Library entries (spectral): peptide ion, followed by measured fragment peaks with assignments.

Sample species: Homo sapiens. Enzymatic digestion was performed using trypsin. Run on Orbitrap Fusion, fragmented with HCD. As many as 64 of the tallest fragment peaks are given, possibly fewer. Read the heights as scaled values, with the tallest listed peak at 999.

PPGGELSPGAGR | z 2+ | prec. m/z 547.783
mz[120.081]=113
mz[126.055]=111
mz[127.087]=45 "int. PG-CO"
mz[129.103]=44
mz[136.076]=114
mz[155.082]=137 "int. PG"
mz[158.093]=38 "y1-NH3"
mz[167.093]=20
mz[167.118]=49 "a2"
mz[175.120]=109 "y1"
mz[181.098]=23
mz[195.114]=52 "b2"
mz[212.104]=79 "int. PGG"
mz[215.115]=24 "y2-NH3"
mz[219.150]=66
mz[232.141]=30 "y2"
mz[244.094]=30 "int. GGE"
mz[252.135]=24 "b3"
mz[295.141]=31
mz[309.157]=19 "b4"
mz[313.152]=47 "int. SPGA"
mz[323.136]=25
mz[341.147]=209 "int. PGGE"
mz[360.201]=26 "y4"
mz[372.201]=24
mz[393.142]=20
mz[410.205]=20 "a5"
mz[426.236]=46
mz[436.220]=20
mz[438.200]=57 "b5"
mz[440.227]=40 "y5-NH3"
mz[443.238]=36
mz[454.232]=73 "int. PGGEL"
mz[457.254]=388 "y5"
mz[490.253]=49 "y11-H2O++"
mz[499.259]=999 "y11++"
mz[501.722]=31
mz[504.251]=24
mz[510.728]=31
mz[513.269]=21
mz[516.728]=31
mz[523.252]=30
mz[523.291]=22 "a6"
mz[530.269]=25
mz[538.781]=31 "precursor-H2O++"
mz[541.263]=72 "int. PGGELS"
mz[544.286]=377 "y6"
mz[551.285]=28 "b6"
mz[620.307]=23 "b7-H2O"
mz[638.317]=54 "b7"
mz[649.320]=20
mz[657.371]=337 "y7"
mz[682.403]=21
mz[697.847]=42
mz[753.440]=31
mz[786.414]=76 "y8"
mz[843.435]=247 "y9"
mz[863.429]=24 "b10"
mz[882.445]=24 "y10-H2O"
mz[900.457]=858 "y10"
mz[910.442]=21
mz[980.493]=23
mz[997.510]=891 "y11"
mz[1025.504]=29
Confidence: confident, 99%

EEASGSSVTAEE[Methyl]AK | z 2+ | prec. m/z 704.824
mz[101.071]=229
mz[102.055]=262 "a1"
mz[110.072]=310
mz[112.051]=116
mz[120.081]=107
mz[126.055]=113
mz[128.082]=107
mz[129.102]=999 "y1-H2O"
mz[130.086]=197 "y1-NH3"
mz[136.076]=181
mz[147.113]=389 "y1"
mz[159.077]=132 "int. AS"
mz[173.092]=170 "int. TA"
mz[173.129]=156
mz[175.119]=814
mz[201.087]=140 "int. EA"
mz[201.122]=233 "y2-NH3"
mz[211.145]=151
mz[213.086]=189
mz[218.150]=142 "y2"
mz[229.120]=126
mz[231.097]=421 "a2"
mz[233.058]=128
mz[241.081]=358 "b2-H2O"
mz[251.068]=367
mz[258.145]=131
mz[259.092]=458 "b2"
mz[260.197]=169
mz[284.125]=166
mz[312.118]=286 "b3-H2O"
mz[328.221]=211
mz[330.131]=131 "b3"
mz[343.200]=107 "y3-H2O"
mz[361.209]=113 "y3"
mz[381.141]=118
mz[399.152]=110 "b4-H2O"
mz[429.255]=108
mz[438.164]=136
mz[445.192]=170 "int. TAEE[Methyl]"
mz[476.279]=444
mz[477.212]=138
mz[490.253]=225 "y4"
mz[532.332]=139
mz[561.294]=303 "y5"
mz[640.401]=194
mz[662.336]=687 "y6"
mz[669.328]=109
mz[676.334]=289
mz[686.378]=678
mz[687.357]=696
mz[688.339]=156
mz[695.333]=208
mz[695.914]=341
mz[696.315]=126 "precursor-NH3++"
mz[696.398]=150
mz[736.360]=132
mz[761.400]=200 "y7"
mz[848.433]=438 "y8"
mz[935.467]=236 "y9"
mz[992.486]=550 "y10"
mz[1053.517]=109
mz[1079.518]=475 "y11"
mz[1080.506]=212
mz[1150.552]=356 "y12"
Confidence: probable, 90%